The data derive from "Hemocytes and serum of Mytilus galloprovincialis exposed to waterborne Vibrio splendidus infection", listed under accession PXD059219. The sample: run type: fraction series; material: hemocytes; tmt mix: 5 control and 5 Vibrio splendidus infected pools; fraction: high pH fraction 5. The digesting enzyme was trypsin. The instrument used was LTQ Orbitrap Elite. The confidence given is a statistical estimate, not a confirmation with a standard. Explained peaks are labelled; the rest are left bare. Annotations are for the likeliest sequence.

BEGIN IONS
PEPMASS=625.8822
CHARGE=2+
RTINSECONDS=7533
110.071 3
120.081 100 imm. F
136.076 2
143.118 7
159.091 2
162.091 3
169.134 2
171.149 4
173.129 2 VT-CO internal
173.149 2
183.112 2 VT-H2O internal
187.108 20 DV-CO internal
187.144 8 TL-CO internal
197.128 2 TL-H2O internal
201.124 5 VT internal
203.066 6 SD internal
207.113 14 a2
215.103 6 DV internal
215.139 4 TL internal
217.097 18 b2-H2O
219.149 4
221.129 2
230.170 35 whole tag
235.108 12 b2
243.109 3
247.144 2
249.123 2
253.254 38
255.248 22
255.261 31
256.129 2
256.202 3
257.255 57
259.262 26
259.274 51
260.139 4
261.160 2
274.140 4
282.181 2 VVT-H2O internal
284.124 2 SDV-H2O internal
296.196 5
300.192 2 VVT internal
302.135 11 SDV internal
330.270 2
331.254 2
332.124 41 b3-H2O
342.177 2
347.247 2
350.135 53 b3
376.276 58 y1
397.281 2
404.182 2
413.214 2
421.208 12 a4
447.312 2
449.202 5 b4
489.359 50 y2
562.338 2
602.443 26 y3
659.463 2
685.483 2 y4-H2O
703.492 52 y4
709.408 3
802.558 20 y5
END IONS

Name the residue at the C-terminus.
Lysine, symbol K.

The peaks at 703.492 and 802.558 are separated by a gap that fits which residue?
Difference 99.066, in line with valine (V) (residue mass 99.068).

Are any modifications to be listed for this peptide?
Yes. Modification list: a TMT 6/10/11-plex tag on K9.

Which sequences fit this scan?
FSDVVTLIK[TMT6plex]
Probability correct: 99%
Other candidates: none